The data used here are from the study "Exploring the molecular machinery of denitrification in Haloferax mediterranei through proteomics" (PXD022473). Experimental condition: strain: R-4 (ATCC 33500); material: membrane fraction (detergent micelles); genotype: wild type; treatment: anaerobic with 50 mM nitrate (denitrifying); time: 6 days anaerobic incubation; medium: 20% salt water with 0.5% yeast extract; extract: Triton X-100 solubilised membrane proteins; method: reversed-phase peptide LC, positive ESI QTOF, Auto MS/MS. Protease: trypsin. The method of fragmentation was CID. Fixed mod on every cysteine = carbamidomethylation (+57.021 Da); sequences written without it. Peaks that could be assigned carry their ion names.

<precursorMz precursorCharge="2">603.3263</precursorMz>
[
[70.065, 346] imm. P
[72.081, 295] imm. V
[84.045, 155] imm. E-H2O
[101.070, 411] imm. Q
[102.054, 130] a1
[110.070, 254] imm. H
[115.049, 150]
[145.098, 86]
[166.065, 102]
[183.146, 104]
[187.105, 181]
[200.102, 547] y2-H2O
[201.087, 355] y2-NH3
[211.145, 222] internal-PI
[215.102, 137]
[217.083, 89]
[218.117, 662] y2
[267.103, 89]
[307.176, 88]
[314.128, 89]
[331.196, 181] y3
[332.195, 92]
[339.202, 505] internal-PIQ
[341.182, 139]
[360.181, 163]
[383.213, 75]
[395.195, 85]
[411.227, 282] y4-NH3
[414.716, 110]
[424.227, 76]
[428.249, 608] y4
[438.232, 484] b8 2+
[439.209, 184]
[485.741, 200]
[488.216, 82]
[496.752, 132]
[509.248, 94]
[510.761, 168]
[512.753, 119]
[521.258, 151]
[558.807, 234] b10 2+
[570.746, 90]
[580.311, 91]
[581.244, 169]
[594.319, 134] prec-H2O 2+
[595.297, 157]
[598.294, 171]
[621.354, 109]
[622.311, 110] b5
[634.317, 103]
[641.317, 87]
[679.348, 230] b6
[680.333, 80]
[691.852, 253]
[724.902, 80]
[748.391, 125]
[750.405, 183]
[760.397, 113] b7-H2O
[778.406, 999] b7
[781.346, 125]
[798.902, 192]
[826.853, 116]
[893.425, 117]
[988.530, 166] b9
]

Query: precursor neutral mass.
1204.638 Da. Working: subtract the proton mass 1.00728 from the m/z, then multiply by 2.

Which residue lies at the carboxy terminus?
Alanine, i.e. A.

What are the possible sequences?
{"ELHELGVPIQA": "very strong"}